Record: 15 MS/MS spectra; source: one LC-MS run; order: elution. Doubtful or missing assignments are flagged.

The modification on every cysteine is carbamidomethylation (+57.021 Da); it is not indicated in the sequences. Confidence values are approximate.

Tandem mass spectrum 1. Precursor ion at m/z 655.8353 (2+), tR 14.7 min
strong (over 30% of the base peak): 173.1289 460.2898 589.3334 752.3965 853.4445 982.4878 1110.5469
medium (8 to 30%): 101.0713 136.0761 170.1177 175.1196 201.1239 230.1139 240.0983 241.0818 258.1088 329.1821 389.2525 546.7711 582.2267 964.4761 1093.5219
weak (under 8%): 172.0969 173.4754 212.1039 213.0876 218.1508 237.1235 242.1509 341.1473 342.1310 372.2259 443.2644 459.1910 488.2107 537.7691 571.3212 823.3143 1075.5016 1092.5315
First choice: SLQETYEAK(hib)R
Confidence: highly likely, 90%
Chemical formula: C56H91N15O21 | Intensity explained: 87% | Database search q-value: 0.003 | Order not fixed by the main ion series: S1-L2
Fragment matches: 101.0713 -> Imm-Q, 136.0761 -> Imm-Y, 173.1289 -> a2, 175.1196 -> y1, 201.1239 -> b2, 230.1139 -> internal-QE-CO, 240.0983 -> internal-QE-H2O, 242.1509 -> internal-LQ, 258.1088 -> internal-QE, 329.1821 -> b3, 372.2259 -> y2-NH3, 389.2525 -> y2, 443.2644 -> y3-NH3, 460.2898 -> y3, 546.7711 -> y8-H2O++, 571.3212 -> y4-H2O, 589.3334 -> y4, 752.3965 -> y5, 853.4445 -> y6, 964.4761 -> y7-H2O, 982.4878 -> y7, 1092.5315 -> y8-H2O, 1093.5219 -> y8-NH3, 1110.5469 -> y8

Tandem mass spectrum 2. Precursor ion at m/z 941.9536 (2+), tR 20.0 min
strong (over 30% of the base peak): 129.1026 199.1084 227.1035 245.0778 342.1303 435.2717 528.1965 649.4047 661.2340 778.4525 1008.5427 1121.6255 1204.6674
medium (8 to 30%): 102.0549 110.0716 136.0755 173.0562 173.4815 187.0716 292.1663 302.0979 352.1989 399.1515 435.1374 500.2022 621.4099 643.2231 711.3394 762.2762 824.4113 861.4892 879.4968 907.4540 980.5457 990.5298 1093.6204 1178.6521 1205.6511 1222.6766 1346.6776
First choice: VVVHK(hib)ETEITPEDGED
Confidence: highly likely, 90%
Chemical formula: C80H127N19O33 | Intensity explained: 84% | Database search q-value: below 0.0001 | Order not fixed by the main ion series: V1-H4, P11-E12, D13-D16
Fragment matches: 102.0549 -> Imm-E, 110.0716 -> Imm-H, 173.0562 -> internal-DG, 187.0716 -> internal-GE, 199.1084 -> internal-TP, 227.1035 -> internal-PE, 245.0778 -> y2-H2O, 302.0979 -> y3-H2O, 342.1303 -> internal-PED, 352.1989 -> internal-HK(hib), 399.1515 -> internal-PEDG, 435.1374 -> y4, 435.2717 -> b4, 528.1965 -> internal-PEDGE, 621.4099 -> a5, 643.2231 -> y6-H2O, 649.4047 -> b5, 661.2340 -> y6, 762.2762 -> y7, 778.4525 -> b6, 861.4892 -> b7-H2O, 879.4968 -> b7, 980.5457 -> a8, 990.5298 -> b8-H2O, 1008.5427 -> b8, 1121.6255 -> b9, 1204.6674 -> b10-H2O, 1205.6511 -> b10-NH3, 1222.6766 -> b10

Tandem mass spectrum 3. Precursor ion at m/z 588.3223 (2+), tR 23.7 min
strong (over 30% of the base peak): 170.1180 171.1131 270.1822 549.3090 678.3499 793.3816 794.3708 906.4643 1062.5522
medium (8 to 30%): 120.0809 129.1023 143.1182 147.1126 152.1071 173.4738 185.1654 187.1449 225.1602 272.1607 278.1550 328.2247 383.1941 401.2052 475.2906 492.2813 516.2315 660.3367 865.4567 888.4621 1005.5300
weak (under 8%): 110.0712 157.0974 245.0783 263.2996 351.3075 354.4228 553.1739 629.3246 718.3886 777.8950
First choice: IGVLDEGK(hib)MK
Confidence: highly likely, 90%
Chemical formula: C51H90N12O17S | Intensity explained: 70% | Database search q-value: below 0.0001 | Order not fixed by the main ion series: none
Fragment matches: 129.1023 -> y1-H2O, 143.1182 -> a2, 147.1126 -> y1, 157.0974 -> internal-GV, 171.1131 -> b2, 245.0783 -> internal-DE, 270.1822 -> b3, 272.1607 -> internal-GK(hib), 278.1550 -> y2, 383.1941 -> internal-EGK(hib)-H2O, 401.2052 -> internal-EGK(hib), 492.2813 -> y3, 516.2315 -> internal-DEGK(hib), 549.3090 -> y4, 660.3367 -> y5-H2O, 678.3499 -> y5, 793.3816 -> y6, 888.4621 -> y7-H2O, 906.4643 -> y7, 1005.5300 -> y8, 1062.5522 -> y9

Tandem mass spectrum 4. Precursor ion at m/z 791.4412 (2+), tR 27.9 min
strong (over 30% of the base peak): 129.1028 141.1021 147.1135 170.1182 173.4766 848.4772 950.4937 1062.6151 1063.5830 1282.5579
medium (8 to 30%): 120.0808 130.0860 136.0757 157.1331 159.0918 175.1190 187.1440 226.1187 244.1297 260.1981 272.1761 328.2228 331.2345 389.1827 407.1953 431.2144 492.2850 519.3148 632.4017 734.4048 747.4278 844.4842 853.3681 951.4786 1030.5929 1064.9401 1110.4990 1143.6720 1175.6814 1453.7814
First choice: KDYLK(hib)TDISTALK
Confidence: highly likely, 90%
Chemical formula: C71H120N16O24 | Intensity explained: 60% | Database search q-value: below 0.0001 | Order not fixed by the main ion series: S9-T10
Fragment matches: 129.1028 -> y1-H2O, 130.0860 -> y1-NH3, 136.0757 -> Imm-Y, 147.1135 -> y1, 226.1187 -> b2-H2O, 244.1297 -> b2, 260.1981 -> y2, 328.2228 -> internal-LK(hib), 331.2345 -> y3, 389.1827 -> b3-H2O, 407.1953 -> b3, 431.2144 -> internal-K(hib)TD, 519.3148 -> y5, 632.4017 -> y6, 734.4048 -> b5, 747.4278 -> y7, 848.4772 -> y8, 950.4937 -> b7, 1062.6151 -> y9, 1063.5830 -> b8, 1175.6814 -> y10, 1453.7814 -> y12

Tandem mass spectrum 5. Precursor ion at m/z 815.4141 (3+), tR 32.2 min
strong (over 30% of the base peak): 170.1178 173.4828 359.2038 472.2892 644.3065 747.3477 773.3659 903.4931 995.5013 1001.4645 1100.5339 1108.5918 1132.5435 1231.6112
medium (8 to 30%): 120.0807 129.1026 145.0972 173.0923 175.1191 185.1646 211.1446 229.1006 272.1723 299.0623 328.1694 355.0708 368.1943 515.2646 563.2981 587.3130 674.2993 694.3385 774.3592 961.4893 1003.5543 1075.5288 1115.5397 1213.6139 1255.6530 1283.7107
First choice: VKDSEDVPMVLVGNK(hib)CDLPSR
Confidence: highly likely, 90%
Chemical formula: C103H174N28O36S2 | Intensity explained: 49% | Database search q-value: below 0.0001 | Order not fixed by the main ion series: V1-D6, P8-M9, N14-K15, P19-S20
Fragment matches: 175.1191 -> y1, 211.1446 -> b2-NH3, 229.1006 -> internal-PM, 328.1694 -> internal-VPM, 359.2038 -> y3, 472.2892 -> y4, 587.3130 -> y5, 674.2993 -> b6, 747.3477 -> y6, 773.3659 -> b7, 1001.4645 -> b9, 1075.5288 -> y8, 1100.5339 -> b10, 1132.5435 -> y9, 1213.6139 -> b11, 1231.6112 -> y10

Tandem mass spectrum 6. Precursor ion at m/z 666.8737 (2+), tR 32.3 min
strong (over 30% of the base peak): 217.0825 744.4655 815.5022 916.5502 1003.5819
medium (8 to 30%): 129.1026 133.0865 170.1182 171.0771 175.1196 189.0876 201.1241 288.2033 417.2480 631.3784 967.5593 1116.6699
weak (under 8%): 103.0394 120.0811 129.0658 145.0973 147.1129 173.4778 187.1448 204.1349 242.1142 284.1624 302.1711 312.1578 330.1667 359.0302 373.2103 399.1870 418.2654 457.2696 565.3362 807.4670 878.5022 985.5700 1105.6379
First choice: TDISTALK(hib)EIR
Confidence: highly likely, 90%
Chemical formula: C57H101N15O21 | Intensity explained: 73% | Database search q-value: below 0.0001 | Order not fixed by the main ion series: T1-D2
Fragment matches: 175.1196 -> y1, 189.0876 -> a2, 201.1241 -> internal-IS, 217.0825 -> b2, 288.2033 -> y2, 302.1711 -> a3, 312.1578 -> b3-H2O, 330.1667 -> b3, 373.2103 -> internal-ISTA, 399.1870 -> b4-H2O, 417.2480 -> y3, 457.2696 -> internal-LK(hib)E, 631.3784 -> y4, 744.4655 -> y5, 815.5022 -> y6, 916.5502 -> y7, 985.5700 -> y8-H2O, 1003.5819 -> y8, 1116.6699 -> y9

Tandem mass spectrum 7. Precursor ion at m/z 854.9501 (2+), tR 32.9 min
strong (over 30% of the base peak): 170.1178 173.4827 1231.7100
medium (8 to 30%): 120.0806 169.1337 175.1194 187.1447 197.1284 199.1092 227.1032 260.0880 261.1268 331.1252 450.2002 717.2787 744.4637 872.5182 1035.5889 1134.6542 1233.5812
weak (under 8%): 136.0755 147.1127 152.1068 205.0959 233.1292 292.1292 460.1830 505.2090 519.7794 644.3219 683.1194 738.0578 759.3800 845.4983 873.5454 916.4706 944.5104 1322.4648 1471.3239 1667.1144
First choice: ASDGFPVYQEK(hib)IIR
Confidence: highly likely, 90%
Chemical formula: C78H121N19O24 | Intensity explained: 54% | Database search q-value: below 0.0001 | Order not fixed by the main ion series: A1-G4, E10-I13
Fragment matches: 120.0806 -> Imm-F, 136.0755 -> Imm-Y, 169.1337 -> internal-PV-CO, 175.1194 -> y1, 197.1284 -> internal-PV, 205.0959 -> internal-GF, 260.0880 -> internal-SDG, 292.1292 -> internal-YQ, 331.1252 -> b4, 460.1830 -> b5-H2O, 744.4637 -> y5, 759.3800 -> b13-NH3++, 872.5182 -> y6, 1035.5889 -> y7, 1134.6542 -> y8, 1231.7100 -> y9

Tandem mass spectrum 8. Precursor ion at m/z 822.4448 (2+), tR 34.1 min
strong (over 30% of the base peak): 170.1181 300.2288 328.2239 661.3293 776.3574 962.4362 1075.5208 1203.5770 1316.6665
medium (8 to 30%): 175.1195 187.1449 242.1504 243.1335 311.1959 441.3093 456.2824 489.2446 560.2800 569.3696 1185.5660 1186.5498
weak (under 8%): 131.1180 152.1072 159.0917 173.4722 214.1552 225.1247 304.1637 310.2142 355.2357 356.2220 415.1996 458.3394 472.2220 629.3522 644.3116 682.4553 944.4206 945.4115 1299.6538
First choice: IK(hib)LQIWDTAGQER
Confidence: highly likely, 90%
Chemical formula: C73H118N20O23 | Intensity explained: 84% | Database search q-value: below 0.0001 | Order not fixed by the main ion series: I1-K2, G10-Q11
Fragment matches: 159.0917 -> Imm-W, 175.1195 -> y1, 214.1552 -> internal-LQ-CO, 242.1504 -> internal-LQ, 300.2288 -> a2, 304.1637 -> y2, 310.2142 -> b2-H2O, 311.1959 -> b2-NH3, 328.2239 -> b2, 355.2357 -> internal-LQI, 415.1996 -> y3-NH3, 441.3093 -> b3, 456.2824 -> internal-K(hib)LQ, 472.2220 -> y4-NH3, 489.2446 -> y4, 560.2800 -> y5, 569.3696 -> b4, 661.3293 -> y6, 682.4553 -> b5, 776.3574 -> y7, 944.4206 -> y8-H2O, 945.4115 -> y8-NH3, 962.4362 -> y8, 1075.5208 -> y9, 1185.5660 -> y10-H2O, 1186.5498 -> y10-NH3, 1203.5770 -> y10, 1316.6665 -> y11

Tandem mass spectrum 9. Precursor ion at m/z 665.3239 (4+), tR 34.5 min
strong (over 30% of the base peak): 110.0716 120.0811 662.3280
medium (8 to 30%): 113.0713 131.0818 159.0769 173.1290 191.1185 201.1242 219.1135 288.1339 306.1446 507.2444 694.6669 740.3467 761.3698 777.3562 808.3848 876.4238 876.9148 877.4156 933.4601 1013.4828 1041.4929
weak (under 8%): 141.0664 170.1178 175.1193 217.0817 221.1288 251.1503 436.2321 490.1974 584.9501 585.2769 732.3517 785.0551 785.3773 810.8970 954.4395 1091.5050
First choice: GTFASLSELHCDK(hib)LHVDPENFR
Confidence: highly likely, 85%
Chemical formula: C116H176N32O38S | Intensity explained: 90% | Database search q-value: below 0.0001 | Order not fixed by the main ion series: G1-T2, S7-E8, C11-L14, P18-E19, N20-F21
Fragment matches: 110.0716 -> Imm-H, 120.0811 -> Imm-F, 131.0818 -> a2, 141.0664 -> b2-H2O, 159.0769 -> b2, 173.1290 -> internal-SL-CO, 175.1193 -> y1, 191.1185 -> internal-FA-CO, 201.1242 -> internal-SL, 217.0817 -> internal-SE, 219.1135 -> internal-FA, 251.1503 -> internal-LH, 288.1339 -> b3-H2O, 306.1446 -> b3, 436.2321 -> y3, 490.1974 -> internal-CDK(hib), 507.2444 -> y8++, 584.9501 -> y13+++, 662.3280 -> y5, 694.6669 -> y16+++, 732.3517 -> y17+++, 761.3698 -> y18+++, 777.3562 -> y6, 785.0551 -> y19+++, 808.3848 -> y12++, 876.4238 -> y7, 876.9148 -> y13++, 877.4156 -> y13++ iso1, 933.4601 -> y14++, 1013.4828 -> y8, 1041.4929 -> y16++

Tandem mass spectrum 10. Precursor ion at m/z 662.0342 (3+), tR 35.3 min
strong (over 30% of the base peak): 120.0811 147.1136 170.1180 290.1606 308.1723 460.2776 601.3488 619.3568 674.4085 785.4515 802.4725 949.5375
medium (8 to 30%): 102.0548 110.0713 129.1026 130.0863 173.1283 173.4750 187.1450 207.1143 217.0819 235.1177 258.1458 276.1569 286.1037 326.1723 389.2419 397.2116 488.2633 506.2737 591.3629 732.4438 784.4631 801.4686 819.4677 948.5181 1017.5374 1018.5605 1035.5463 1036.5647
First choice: GIHPTIISESFQK(hib)ALEK
Confidence: highly likely, 90%
Chemical formula: C90H146N22O28 | Intensity explained: 83% | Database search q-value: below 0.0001 | Order not fixed by the main ion series: G1-H3, P4-T5
Fragment matches: 102.0548 -> Imm-E, 110.0713 -> Imm-H, 120.0811 -> Imm-F, 129.1026 -> y1-H2O, 130.0863 -> y1-NH3, 147.1136 -> y1, 217.0819 -> internal-SE, 235.1177 -> internal-HP, 258.1458 -> y2-H2O, 276.1569 -> y2, 290.1606 -> b3-H2O, 308.1723 -> b3, 389.2419 -> y3, 460.2776 -> y4, 488.2633 -> b5-H2O, 506.2737 -> b5, 591.3629 -> a6, 601.3488 -> b6-H2O, 619.3568 -> b6, 674.4085 -> y5, 732.4438 -> b7, 784.4631 -> y6-H2O, 785.4515 -> y6-NH3, 801.4686 -> b8-H2O, 802.4725 -> y6, 819.4677 -> b8, 948.5181 -> b9, 949.5375 -> y7, 1017.5374 -> b10-H2O, 1018.5605 -> y8-H2O, 1035.5463 -> b10, 1036.5647 -> y8

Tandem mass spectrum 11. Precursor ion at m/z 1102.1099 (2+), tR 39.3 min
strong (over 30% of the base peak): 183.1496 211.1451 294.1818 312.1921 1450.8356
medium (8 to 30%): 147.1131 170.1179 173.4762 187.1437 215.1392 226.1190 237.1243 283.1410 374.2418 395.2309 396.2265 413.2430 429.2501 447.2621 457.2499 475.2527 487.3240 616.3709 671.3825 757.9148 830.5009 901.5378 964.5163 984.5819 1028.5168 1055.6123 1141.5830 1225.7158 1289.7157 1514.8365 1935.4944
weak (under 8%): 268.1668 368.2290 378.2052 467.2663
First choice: LTPITYPQGLAM(ox)AK(hib)EIGAVK
Confidence: highly likely, 90%
Chemical formula: C100H167N23O30S | Intensity explained: 80% | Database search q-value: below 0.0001 | Order not fixed by the main ion series: L1-T2, I4-Y6, P7-Q8, G9-M12, G17-V19
Fragment matches: 147.1131 -> y1, 183.1496 -> internal-PI-CO, 187.1437 -> a2, 211.1451 -> internal-PI, 215.1392 -> b2, 226.1190 -> internal-PQ, 283.1410 -> internal-PQG, 294.1818 -> b3-H2O, 312.1921 -> b3, 374.2418 -> y4, 378.2052 -> internal-ITY, 396.2265 -> internal-PQGL, 413.2430 -> internal-TPIT, 475.2527 -> internal-PITY, 487.3240 -> y5, 616.3709 -> y6, 671.3825 -> b6-H2O, 757.9148 -> y14++, 830.5009 -> y7, 901.5378 -> y8, 1055.6123 -> y10-CH4SO, 1225.7158 -> y12-CH4SO, 1289.7157 -> y12, 1450.8356 -> y14-CH4SO, 1514.8365 -> y14

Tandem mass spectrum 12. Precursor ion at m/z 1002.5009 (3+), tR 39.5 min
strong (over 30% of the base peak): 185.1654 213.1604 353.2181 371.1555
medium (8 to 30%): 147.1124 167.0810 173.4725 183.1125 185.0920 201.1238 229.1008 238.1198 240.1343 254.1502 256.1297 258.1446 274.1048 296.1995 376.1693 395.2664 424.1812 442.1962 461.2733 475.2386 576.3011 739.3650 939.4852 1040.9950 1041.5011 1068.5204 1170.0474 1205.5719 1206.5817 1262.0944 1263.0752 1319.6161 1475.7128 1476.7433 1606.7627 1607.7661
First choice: VIISAPSADAPMFVMGVNHEK(lac)YDNSLK
Confidence: about even, 40%
Fragment matches: 147.1124 -> y1, 167.0810 -> internal-PS-H2O, 183.1125 -> internal-IS-H2O, 185.0920 -> internal-PS, 185.1654 -> a2, 201.1238 -> internal-IS, 213.1604 -> b2, 229.1008 -> internal-PM, 238.1198 -> internal-SAP-H2O, 256.1297 -> internal-SAP, 274.1048 -> internal-SAD, 371.1555 -> internal-PSAD, 376.1693 -> internal-PMF, 395.2664 -> b4-H2O, 442.1962 -> internal-PSADA, 461.2733 -> y4, 475.2386 -> internal-PMFV, 576.3011 -> y5, 739.3650 -> y6, 939.4852 -> y7, 1040.9950 -> y17++, 1041.5011 -> y17++ iso1, 1068.5204 -> y8, 1205.5719 -> y9, 1206.5817 -> b22-H2O++, 1319.6161 -> y10, 1475.7128 -> y12, 1606.7627 -> y13, 1607.7661 -> y13 iso1

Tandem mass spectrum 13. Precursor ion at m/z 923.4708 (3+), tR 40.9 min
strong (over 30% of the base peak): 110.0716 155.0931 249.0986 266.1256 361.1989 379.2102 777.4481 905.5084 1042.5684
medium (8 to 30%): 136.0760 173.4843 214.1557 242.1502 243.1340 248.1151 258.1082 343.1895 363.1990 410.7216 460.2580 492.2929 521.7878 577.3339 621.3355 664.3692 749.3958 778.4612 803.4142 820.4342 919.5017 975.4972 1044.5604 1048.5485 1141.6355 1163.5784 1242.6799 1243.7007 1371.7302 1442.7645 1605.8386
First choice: HQILEQAVEDYAETVHQLSK(hib)TSR
Confidence: highly likely, 90%
Chemical formula: C119H190N34O42 | Intensity explained: 88% | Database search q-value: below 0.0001 | Order not fixed by the main ion series: H1-Q2, T21-R23
Fragment matches: 110.0716 -> Imm-H, 136.0760 -> Imm-Y, 214.1557 -> internal-QI-CO, 242.1502 -> internal-QI, 243.1340 -> internal-LE, 248.1151 -> b2-H2O, 249.0986 -> b2-NH3, 258.1082 -> internal-EQ, 266.1256 -> b2, 361.1989 -> b3-H2O, 363.1990 -> y3, 379.2102 -> b3, 410.7216 -> b7++, 460.2580 -> b8++, 492.2929 -> b4, 521.7878 -> y8++, 577.3339 -> y4, 621.3355 -> b5, 664.3692 -> y5, 749.3958 -> b6, 777.4481 -> y6, 803.4142 -> y13++, 820.4342 -> b7, 905.5084 -> y7, 919.5017 -> b8, 1042.5684 -> y8, 1048.5485 -> b9, 1141.6355 -> y9, 1163.5784 -> b10, 1242.6799 -> y10, 1371.7302 -> y11, 1442.7645 -> y12, 1605.8386 -> y13

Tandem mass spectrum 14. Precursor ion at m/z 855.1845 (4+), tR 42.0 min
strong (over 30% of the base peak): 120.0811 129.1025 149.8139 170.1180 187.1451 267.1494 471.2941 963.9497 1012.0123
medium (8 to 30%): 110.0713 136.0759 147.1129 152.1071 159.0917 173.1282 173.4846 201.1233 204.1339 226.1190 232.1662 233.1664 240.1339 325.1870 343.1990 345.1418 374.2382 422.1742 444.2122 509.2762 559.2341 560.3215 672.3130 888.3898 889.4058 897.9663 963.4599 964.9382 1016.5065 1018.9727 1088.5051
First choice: KVITAFNEGLN(deam)HLDSLK(lac)GTFASLSELHCDK
Confidence: less likely, 15%
Not ruled out: KVITAFN(deam)EGLNHLDSLK(lac)GTFASLSELHCDK - less likely, 15%; K(lac)VITAFNEGLNHLDSLKGTFASLSELHCDK via the M+1 peak - less likely, 10%
Fragment matches, assuming the first: 110.0713 -> Imm-H, 120.0811 -> Imm-F, 129.1025 -> y1-H2O, 147.1129 -> y1, 422.1742 -> y3, 559.2341 -> y4, 672.3130 -> y5, 888.3898 -> y7, 1088.5051 -> y9

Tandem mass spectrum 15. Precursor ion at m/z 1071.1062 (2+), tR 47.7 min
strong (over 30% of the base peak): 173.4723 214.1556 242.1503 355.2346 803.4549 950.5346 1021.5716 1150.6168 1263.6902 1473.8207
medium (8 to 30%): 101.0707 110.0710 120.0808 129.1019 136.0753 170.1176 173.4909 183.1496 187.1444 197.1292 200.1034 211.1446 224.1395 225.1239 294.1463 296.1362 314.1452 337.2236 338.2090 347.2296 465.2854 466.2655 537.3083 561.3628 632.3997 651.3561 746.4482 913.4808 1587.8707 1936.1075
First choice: QLLQANPILEAFGNAK(hib)TVK
Confidence: highly likely, 90%
Chemical formula: C97H161N25O29 | Intensity explained: 80% | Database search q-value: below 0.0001 | Order not fixed by the main ion series: Q1-L2, Q4-A5, P7-I8, T17-K19
Fragment matches: 101.0707 -> a1, 120.0808 -> Imm-F, 129.1019 -> y1-H2O, 183.1496 -> internal-PI-CO, 200.1034 -> internal-QA, 211.1446 -> internal-PI, 214.1556 -> a2, 224.1395 -> b2-H2O, 225.1239 -> b2-NH3, 242.1503 -> b2, 314.1452 -> internal-QAN, 337.2236 -> b3-H2O, 338.2090 -> b3-NH3, 347.2296 -> y3, 355.2346 -> b3, 465.2854 -> b4-H2O, 466.2655 -> b4-NH3, 537.3083 -> b5-NH3, 561.3628 -> y4, 632.3997 -> y5, 651.3561 -> b6-NH3, 746.4482 -> y6, 803.4549 -> y7, 950.5346 -> y8, 1021.5716 -> y9, 1150.6168 -> y10, 1263.6902 -> y11, 1473.8207 -> y13, 1587.8707 -> y14

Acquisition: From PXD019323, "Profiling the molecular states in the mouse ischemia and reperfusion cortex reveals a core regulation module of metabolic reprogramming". Source species: Mus musculus. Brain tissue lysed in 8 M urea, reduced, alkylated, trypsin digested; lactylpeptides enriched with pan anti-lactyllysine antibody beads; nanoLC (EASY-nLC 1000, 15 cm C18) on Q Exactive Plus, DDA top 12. The digest was prepared with trypsin. Tandem mass spectra were obtained on Q Exactive Plus by means of HCD fragmentation.